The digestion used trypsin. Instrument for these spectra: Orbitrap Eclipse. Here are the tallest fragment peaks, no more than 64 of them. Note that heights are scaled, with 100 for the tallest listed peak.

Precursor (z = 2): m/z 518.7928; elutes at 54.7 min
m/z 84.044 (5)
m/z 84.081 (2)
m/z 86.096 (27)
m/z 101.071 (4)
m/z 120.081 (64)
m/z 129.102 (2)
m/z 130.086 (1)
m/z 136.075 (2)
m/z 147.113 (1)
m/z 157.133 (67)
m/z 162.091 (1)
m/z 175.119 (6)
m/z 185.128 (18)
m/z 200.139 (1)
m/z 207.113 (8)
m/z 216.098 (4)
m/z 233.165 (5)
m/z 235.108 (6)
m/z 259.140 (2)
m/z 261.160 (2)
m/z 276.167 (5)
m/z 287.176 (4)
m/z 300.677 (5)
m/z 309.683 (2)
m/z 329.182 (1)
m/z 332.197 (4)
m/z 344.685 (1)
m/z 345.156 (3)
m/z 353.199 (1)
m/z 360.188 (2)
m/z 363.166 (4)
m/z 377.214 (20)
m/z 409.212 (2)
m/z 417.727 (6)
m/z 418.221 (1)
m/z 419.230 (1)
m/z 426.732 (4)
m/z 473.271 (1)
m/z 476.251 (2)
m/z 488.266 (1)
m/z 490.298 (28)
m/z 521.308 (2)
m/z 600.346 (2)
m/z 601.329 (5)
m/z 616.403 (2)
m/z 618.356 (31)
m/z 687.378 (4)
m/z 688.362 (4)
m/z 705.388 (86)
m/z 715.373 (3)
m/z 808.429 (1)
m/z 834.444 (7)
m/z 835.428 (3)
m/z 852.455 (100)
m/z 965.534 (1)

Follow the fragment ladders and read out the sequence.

The precursor ion at m/z 518.7928 carries charge 2+, so its neutral mass is 1035.571 Da.

Beginning at water plus a proton (19.018), read the y ions from the C-terminus:
y1 175.119: +156.101 = R
y2 276.167: +101.048 = T
y3 377.214: +101.047 = T
y4 490.298: +113.084 = L/I
y5 618.356: +128.058 = Q
y6 705.388: +87.032 = S
y7 852.455: +147.067 = F
y8 965.534: +113.079 = L/I
Final y -> MH+: 71.04 = A

Take a proton (1.007) as the start and read the b series from the N-terminus:
b2 185.128: +184.121 = a gap that could be A + L/I
b3 332.197: +147.069 = F
b4 419.230: +87.033 = S

The peptide comes out as ALFSQITTR, calculated mass 1035.571 Da. Caveat: nothing in these steps tells L from I.

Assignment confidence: almost certain, 99%
Assigned peaks: 175.119 y1, 276.167 y2, 377.214 y3, 490.298 y4, 618.356 y5, 309.683 y5^2, 705.388 y6, 353.199 y6^2, 852.455 y7, 426.732 y7^2, 965.534 y8, 185.128 b2, 332.197 b3, 419.230 b4, 259.140 y2-17, 360.188 y3-17, 473.271 y4-17, 600.346 y5-18, 601.329 y5-17, 300.677 y5-18^2, 687.378 y6-18, 688.362 y6-17, 344.685 y6-17^2, 834.444 y7-18, 835.428 y7-17, 417.727 y7-18^2, 418.221 y7-17^2, 157.133 a2, 207.113 int. FS-28, 216.098 int. SQ, 233.165 int. LF-28, 235.108 int. FS, 261.160 int. LF, 329.182 int. SQI, 345.156 int. FSQ-18, 363.166 int. FSQ, 476.251 int. LFSQ, 84.044 Q-17 immonium, 86.096 L/I immonium, 101.071 Q immonium, 120.081 F immonium